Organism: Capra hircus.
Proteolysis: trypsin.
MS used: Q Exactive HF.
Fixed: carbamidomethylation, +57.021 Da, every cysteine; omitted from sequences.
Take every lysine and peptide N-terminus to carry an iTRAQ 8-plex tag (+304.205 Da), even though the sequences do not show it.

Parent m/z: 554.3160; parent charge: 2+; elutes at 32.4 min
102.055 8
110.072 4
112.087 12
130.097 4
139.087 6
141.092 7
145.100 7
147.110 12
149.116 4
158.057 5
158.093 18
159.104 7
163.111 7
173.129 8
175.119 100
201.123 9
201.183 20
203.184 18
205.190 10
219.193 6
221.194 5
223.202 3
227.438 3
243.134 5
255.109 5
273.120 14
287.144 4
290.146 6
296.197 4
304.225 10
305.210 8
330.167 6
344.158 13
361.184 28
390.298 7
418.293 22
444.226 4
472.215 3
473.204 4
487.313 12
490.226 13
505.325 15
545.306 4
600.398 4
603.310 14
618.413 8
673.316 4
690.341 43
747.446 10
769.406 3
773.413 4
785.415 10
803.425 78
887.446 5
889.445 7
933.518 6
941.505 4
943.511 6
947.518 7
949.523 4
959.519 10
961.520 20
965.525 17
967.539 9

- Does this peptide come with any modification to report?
  Negative.

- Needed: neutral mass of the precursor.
  From (m/z − 1.00728) × 2 we get 1106.617 Da.

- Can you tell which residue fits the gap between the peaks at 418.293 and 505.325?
  The interval measures 87.032 and matches serine (S), residue mass 87.032.

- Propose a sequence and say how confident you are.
  LSLEADR, 0.98

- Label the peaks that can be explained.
  y1 at 175.119, y6 at 690.341, y3 at 361.184, b1 at 418.293, y1-NH3 at 158.093, b2 at 505.325, y5 at 603.310, y2-NH3 at 273.120, y3-NH3 at 344.158, y4 at 490.226, immonium R-NH3 at 112.087, b2-H2O at 487.313, SL internal at 201.123, SL-CO internal at 173.129, immonium E at 102.055, b3 at 618.413, a1 at 390.298, SLE internal at 330.167, y2 at 290.146, b6 at 933.518, LE internal at 243.134, y4-NH3 at 473.204, b3-H2O at 600.398, y6-NH3 at 673.316, y4-H2O at 472.215

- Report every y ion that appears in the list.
  y1, y2, y3, y4, y5 and y6.

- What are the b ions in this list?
  b1, b2, b3 and b6.